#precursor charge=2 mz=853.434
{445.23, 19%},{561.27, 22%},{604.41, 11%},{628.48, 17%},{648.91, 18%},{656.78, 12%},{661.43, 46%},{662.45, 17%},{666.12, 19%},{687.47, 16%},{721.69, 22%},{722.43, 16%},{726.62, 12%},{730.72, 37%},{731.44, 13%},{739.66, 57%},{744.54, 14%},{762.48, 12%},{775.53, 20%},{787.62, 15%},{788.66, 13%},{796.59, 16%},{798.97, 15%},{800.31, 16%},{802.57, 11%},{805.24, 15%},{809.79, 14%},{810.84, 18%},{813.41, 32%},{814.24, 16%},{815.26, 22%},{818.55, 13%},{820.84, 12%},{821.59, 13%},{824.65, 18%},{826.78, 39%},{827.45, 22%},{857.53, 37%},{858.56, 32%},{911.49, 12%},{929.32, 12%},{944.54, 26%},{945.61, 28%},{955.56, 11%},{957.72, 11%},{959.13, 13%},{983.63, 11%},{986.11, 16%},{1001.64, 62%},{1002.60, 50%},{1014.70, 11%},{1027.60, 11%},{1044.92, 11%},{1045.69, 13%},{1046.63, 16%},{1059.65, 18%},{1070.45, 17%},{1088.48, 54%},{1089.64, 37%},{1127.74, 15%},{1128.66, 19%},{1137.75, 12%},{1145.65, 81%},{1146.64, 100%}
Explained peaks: 445.23 [y4], 661.43 [y6 +CL], 857.53 [y8 +PV], 944.54 [y9 +S], 1001.64 [y10 +G], 1088.48 [y11 +S], 1145.65 [y12 +G], 739.66 [y15(2+) +FGQ], 561.27 [b5], 1027.60 [b11-18], 662.45 [y6 iso1], 1002.60 [y10 iso1], 1089.64 [y11 iso1]
Match: LDFGQGSGSPVCLAQVK
Estimated confidence: 0.99
Close rivals: none
PTMs: none
Intensity explained: 36%
Cleavages seen: 8 of 16
Order not shown by the fragments: L1-D2, F3-Q5, P10-V11, C12-L13, A14-K17

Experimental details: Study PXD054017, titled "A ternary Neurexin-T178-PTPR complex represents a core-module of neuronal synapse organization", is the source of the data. Organisms in this study: Mus musculus and Rattus norvegicus. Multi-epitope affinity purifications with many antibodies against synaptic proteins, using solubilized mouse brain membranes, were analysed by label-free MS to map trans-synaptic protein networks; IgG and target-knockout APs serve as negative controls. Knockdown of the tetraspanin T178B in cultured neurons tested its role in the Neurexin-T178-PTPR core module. Sample details: material: brain membrane fraction; treatment: affinity purification with anti-NXPH1; method: Orbitrap Elite, CID top10. Cleaved with trypsin. The experiment used CID for fragmentation. MS2 resolution: low (0.5 m/z tolerance).